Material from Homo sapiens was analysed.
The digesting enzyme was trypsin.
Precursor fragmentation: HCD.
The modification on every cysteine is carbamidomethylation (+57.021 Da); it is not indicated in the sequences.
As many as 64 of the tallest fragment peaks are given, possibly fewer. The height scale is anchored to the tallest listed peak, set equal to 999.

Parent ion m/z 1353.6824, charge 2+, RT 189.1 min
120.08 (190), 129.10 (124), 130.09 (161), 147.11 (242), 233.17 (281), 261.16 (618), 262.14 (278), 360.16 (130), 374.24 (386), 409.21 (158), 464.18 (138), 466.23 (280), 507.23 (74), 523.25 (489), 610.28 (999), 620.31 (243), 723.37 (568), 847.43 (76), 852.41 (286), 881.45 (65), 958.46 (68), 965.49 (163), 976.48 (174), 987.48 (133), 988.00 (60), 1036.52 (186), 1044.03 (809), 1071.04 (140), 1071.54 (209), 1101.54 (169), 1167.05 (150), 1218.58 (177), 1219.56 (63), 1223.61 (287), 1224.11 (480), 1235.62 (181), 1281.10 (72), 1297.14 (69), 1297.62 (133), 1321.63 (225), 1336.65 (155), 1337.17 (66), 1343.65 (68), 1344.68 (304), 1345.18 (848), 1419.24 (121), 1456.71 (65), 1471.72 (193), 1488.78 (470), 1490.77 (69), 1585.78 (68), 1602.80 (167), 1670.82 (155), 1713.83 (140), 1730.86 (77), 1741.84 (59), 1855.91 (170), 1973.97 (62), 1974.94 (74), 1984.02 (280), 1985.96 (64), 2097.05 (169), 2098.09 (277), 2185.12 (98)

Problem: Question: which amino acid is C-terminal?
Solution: It is lysine (K).

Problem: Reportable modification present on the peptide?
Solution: No modifications to list.

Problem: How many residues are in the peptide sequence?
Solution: Length: 24 residues.

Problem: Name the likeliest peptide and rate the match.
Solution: IFLMDLNEQNPRAQALEISGGFDK
Probability correct: 99%

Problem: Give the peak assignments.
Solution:
147.11 → y1+
262.14 → y2+
409.21 → y3+
466.23 → y4+
523.25 → y5+
610.28 → y6+
723.37 → y7+
852.41 → y8+
965.49 → y9+
1036.52 → y10+
1235.62 → y12+
1488.78 → y14+
1602.80 → y15+
1730.86 → y16+
1973.97 → y18+
987.48 → y18++
1044.03 → y19++
1101.54 → y20++
1167.05 → y21++
1223.61 → y22++
1297.14 → y23++
261.16 → b2+
374.24 → b3+
620.31 → b5+
847.43 → b7+
976.48 → b8+
1218.58 → b10+
1471.72 → b12+
1670.82 → b14+
1741.84 → b15+
1984.02 → b17+
2097.05 → b18+
129.10 → y1-H2O+
130.09 → y1-NH3+
1585.78 → y15-NH3+
1713.83 → y16-NH3+
958.46 → b8-H2O+
1297.62 → b11-H2O+
233.17 → a2+
1344.68 → p-H2O++
1345.18 → p-NH3++
360.16 → int. LMD
507.23 → int. FLMD
120.08 → Imm-F
1224.11 → y22++ iso1

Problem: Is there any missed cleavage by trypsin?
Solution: The count is 1, after R12.

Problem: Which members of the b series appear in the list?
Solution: b2, b3, b5, b7, b8, b10, b12, b14, b15, b17 and b18.